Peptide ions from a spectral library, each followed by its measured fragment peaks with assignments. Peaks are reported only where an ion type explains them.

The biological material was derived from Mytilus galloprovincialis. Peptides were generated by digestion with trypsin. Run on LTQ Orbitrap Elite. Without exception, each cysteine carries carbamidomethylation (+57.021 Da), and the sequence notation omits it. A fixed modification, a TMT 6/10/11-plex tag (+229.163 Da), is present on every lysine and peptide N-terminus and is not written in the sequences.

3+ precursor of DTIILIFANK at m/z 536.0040
• 120.081, 26 = Imm-F
• 230.170, 19 = cleaved tag
• 376.274, 16 = y_1
• 446.244, 17 = b_2
• 490.317, 24 = y_2
• 559.329, 65 = b_3
• 561.353, 20 = y_3
• 672.413, 100 = b_4
• 708.421, 30 = y_4
• 785.500, 45 = b_5
Match probability: 0.99

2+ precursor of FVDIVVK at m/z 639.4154
• 120.080, 4 = Imm-F
• 230.170, 78 = cleaved tag
• 328.186, 8 = int. VDI
• 349.243, 22 = a_1
• 376.275, 32 = y_1
• 377.237, 31 = b_1
• 448.311, 6 = a_2
• 475.344, 26 = y_2
• 476.305, 8 = b_2
• 574.412, 25 = y_3
• 591.332, 100 = b_3
• 676.418, 6 = a_4
• 687.496, 34 = y_4
• 704.416, 40 = b_4
• 802.524, 12 = y_5
• 803.480, 34 = b_5
• 901.591, 12 = y_6
• 1277.817, 11 = precursor
Match probability: 0.99

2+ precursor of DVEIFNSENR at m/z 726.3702
• 120.080, 26 = Imm-F
• 158.093, 16 = y_1-NH3
• 175.119, 44 = y_1
• 230.171, 49 = cleaved tag
• 272.133, 13 = y_2-NH3
• 289.162, 31 = y_2
• 345.197, 61 = b_1
• 390.204, 13 = int. EIF
• 416.271, 18 = a_2
• 444.267, 31 = b_2
• 573.309, 100 = b_3
• 686.392, 80 = b_4
• 766.349, 33 = y_6
• 833.459, 34 = b_5
• 879.429, 63 = y_7
• 1008.470, 33 = y_8
• 1090.506, 21 = y_9-NH3
• 1107.541, 72 = y_9
• 1163.575, 22 = b_8
Match probability: 0.99